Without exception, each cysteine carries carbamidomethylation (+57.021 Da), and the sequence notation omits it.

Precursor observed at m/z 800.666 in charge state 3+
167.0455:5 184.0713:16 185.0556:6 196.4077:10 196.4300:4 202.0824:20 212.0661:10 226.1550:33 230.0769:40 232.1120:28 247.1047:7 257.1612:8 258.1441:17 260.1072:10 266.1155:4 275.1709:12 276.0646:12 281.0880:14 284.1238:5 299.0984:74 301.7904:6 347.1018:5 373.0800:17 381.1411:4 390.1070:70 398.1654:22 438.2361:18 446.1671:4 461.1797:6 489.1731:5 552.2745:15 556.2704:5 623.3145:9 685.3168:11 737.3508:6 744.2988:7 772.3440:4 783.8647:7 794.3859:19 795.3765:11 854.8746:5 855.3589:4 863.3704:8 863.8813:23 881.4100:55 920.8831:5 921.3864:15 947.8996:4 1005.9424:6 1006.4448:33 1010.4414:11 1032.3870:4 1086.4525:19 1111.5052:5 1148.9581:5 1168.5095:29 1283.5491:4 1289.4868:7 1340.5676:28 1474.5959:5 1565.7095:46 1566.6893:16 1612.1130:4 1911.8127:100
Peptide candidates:
1) NDCVADCPKGDGTESGNANYQK	99%
Modifications: only the fixed ones
Theoretical neutral mass: 2398.9754 Da
Intensity explained: 67%
Backbone bonds with an ion: 18 of 21
Precursor neutral mass: 2398.976 Da
Cleavage: one end was not made by the enzyme
Residues whose order the peaks leave open: N1-D2, P8-K9, Q21-K22
Peak assignments: 202.0824 = a2+ | 212.0661 = b2-H2O+ | 226.1550 = PK internal | 230.0769 = b2+ | 232.1120 = CV-CO internal | 257.1612 = y2-H2O+ | 258.1441 = y2-NH3+ | 260.1072 = CV internal | 275.1709 = y2+ | 276.0646 = DC internal | 347.1018 = ADC internal | 373.0800 = b3-NH3+ | 390.1070 = b3+ | 438.2361 = y3+ | 446.1671 = DCVA internal | 461.1797 = a4+ | 489.1731 = b4+ | 552.2745 = y4+ | 556.2704 = PKGDGT internal | 623.3145 = y5+ | 737.3508 = y6+ | 794.3859 = y7+ | 854.8746 = y16-NH3++ | 863.3704 = y16++ | 881.4100 = y8+ | 920.8831 = y17++ | 947.8996 = y18-NH3++ | 1005.9424 = y19++ | 1010.4414 = y9+ | 1111.5052 = y10+ | 1168.5095 = y11+ | 1283.5491 = y12+ | 1289.4868 = b12+ | 1340.5676 = y13+ | 1565.7095 = y15+ | 1911.8127 = y18+

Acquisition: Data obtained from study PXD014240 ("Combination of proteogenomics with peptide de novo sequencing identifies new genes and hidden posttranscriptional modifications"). Sample organism: Sordaria macrospora. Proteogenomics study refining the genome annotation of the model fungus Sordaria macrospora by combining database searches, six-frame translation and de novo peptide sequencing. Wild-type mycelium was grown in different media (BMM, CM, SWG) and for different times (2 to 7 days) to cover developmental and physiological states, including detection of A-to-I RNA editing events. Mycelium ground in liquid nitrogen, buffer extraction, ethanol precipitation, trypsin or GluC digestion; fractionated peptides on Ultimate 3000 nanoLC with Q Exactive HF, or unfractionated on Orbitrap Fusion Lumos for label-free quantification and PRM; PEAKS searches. The sample: strain: R19027 (wild type); genotype: wild type; genome: PRJNA391581; material: mycelium; time: 7 days; medium: BMM liquid medium; method: trypsin digestion, pH 8. Protein cleavage by trypsin.